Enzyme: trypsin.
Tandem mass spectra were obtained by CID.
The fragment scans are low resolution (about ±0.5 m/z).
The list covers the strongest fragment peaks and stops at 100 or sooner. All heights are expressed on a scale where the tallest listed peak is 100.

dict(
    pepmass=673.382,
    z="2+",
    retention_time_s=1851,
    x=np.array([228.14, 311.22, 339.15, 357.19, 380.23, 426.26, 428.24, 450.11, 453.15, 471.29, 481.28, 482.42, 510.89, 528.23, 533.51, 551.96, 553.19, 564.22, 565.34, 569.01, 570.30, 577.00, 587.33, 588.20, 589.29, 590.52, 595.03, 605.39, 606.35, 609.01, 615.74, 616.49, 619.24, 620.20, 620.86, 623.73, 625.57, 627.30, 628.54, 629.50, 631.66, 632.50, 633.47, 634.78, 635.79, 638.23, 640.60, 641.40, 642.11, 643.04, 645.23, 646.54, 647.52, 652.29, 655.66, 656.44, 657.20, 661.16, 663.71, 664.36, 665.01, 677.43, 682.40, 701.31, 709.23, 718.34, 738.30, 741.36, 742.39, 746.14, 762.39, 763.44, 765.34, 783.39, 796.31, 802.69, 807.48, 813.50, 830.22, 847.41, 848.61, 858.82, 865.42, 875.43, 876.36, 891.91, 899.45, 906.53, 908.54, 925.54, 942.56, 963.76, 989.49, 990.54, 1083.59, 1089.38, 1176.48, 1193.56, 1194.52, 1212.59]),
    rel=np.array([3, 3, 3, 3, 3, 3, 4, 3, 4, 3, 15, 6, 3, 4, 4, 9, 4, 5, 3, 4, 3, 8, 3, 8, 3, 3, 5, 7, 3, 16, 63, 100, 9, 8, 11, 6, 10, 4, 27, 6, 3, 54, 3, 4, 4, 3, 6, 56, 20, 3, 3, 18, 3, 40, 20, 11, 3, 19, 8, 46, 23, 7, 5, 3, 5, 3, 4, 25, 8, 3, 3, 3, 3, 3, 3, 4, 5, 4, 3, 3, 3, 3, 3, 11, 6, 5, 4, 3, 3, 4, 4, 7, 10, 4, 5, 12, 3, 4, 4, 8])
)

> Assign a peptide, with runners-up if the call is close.
1. ENLNK(+6.02)LM(+15.99)TNLK(+6.02)	99%

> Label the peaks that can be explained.
339.15 (b3-H2O); 357.19 (b3); 380.23 (y3); 453.15 (b4-H2O); 471.29 (b4); 481.28 (y4); 482.42 (y4 iso1); 551.96 (y9++); 587.33 (b5-H2O); 588.20 (b5-NH3); 589.29 (b5-NH3 iso1); 605.39 (b5); 606.35 (b5 iso1); 609.01 (y10++); 664.36 (prec-H2O++); 701.31 (b6-NH3); 718.34 (b6); 741.36 (y6); 742.39 (y6 iso1); 847.41 (b7-H2O); 865.42 (b7); 875.43 (y7); 876.36 (y7 iso1); 989.49 (y8); 990.54 (y8 iso1); 1193.56 (b10)

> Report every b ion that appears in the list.
b3, b4, b5, b6, b7 and b10.

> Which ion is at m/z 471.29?
The ion b4 gives the peak at m/z 471.29; it corresponds to the first 4 residues (ENLN), charge 1+.